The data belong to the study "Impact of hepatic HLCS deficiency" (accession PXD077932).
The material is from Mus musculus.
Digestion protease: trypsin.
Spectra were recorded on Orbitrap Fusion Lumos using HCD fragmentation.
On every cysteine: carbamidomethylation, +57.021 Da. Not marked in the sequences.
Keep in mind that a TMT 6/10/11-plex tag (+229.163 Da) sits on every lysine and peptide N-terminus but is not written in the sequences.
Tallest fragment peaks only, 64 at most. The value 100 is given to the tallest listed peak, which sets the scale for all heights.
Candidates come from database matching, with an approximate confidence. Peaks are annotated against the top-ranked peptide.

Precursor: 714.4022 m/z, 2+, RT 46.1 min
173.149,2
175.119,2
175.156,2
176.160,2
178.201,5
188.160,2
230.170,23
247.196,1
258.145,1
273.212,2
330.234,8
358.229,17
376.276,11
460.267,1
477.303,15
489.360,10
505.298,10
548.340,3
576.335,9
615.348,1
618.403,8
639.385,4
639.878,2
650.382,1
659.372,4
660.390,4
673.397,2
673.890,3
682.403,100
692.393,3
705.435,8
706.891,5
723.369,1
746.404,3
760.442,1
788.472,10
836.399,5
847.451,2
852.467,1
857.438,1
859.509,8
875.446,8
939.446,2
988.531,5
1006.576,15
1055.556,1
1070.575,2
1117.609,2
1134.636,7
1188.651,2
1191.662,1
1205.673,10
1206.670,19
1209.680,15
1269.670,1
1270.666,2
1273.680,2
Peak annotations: 230.17 is tag ion | 330.23 is a1 | 358.23 is b1 | 376.28 is y1 | 477.30 is a2 | 489.36 is y2 | 505.30 is b2 | 548.34 is a3 | 576.34 is b3 | 618.40 is y3 | 659.37 is b4-CH4SO | 682.40 is precursor-CH4SO²⁺ | 705.44 is y4 | 723.37 is b4 | 746.40 is b5-CH4SO | 788.47 is y5-CH4SO | 852.47 is y5 | 859.51 is y6-CH4SO | 875.45 is b6-CH4SO | 939.45 is b6 | 988.53 is b7-CH4SO | 1006.58 is y7-CH4SO | 1070.58 is y7
What it could be:
1) QFAM[Oxidation]SELK	very strong, 99%
Formula: C58[13C]8H108N12[15N]2O18S
Calculated mass: 1426.7896 Da
Share of listed intensity explained: 71%
Cleavages seen: 7 of 7
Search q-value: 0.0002
Measured neutral mass: 1426.790 Da